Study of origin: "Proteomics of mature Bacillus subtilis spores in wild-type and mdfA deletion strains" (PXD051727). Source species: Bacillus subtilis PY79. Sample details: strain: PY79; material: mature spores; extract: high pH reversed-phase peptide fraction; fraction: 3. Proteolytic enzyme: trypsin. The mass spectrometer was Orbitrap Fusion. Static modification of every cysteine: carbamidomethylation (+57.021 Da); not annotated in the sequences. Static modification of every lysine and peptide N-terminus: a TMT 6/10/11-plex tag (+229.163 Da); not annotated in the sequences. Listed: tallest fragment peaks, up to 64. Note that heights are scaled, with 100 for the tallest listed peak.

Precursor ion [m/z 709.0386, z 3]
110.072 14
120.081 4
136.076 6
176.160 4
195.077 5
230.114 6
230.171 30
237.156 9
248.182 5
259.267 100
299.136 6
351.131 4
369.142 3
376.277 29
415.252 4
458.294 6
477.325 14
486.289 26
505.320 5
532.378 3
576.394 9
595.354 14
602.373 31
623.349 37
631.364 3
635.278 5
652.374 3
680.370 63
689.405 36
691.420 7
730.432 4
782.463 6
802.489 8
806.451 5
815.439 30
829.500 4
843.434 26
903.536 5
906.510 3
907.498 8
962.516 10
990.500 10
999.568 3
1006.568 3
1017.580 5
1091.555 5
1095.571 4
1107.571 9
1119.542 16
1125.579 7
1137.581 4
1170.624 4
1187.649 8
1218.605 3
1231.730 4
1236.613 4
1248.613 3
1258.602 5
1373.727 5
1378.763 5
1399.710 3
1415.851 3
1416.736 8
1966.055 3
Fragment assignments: [(376.277, "y1 +K"), (477.325, "y2 +T"), (576.394, "y3 +V"), (691.420, "y4 +D"), (806.451, "y5 +N(deam)"), (907.498, "y6 +T"), (1006.568, "y7 +V"), (415.252, "b3 +GAG"), (486.289, "b4 +A"), (623.349, "b5 +H"), (680.370, "b6 +G"), (843.434, "b7 +Y"), (990.500, "b8 +F"), (1119.542, "b9 +E"), (1218.605, "b10 +V"), (458.294, "a4"), (595.354, "a5"), (652.374, "a6"), (815.439, "a7"), (1091.555, "a9"), (110.072, "immonium H"), (120.081, "immonium F"), (136.076, "immonium Y"), (230.171, "tag ion")]
Call: GAGAHGYFEVTN(deam)DVTK (confidence 99%)
Mods: deamidation on N12; Monoisotopic mass: 2124.0893 Da; Mass error: +2.2 ppm; Backbone bonds with an ion: 13 of 15; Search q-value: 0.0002; Protein: Vegetative catalase (katA, P26901); Residues whose order the peaks leave open: G1-G3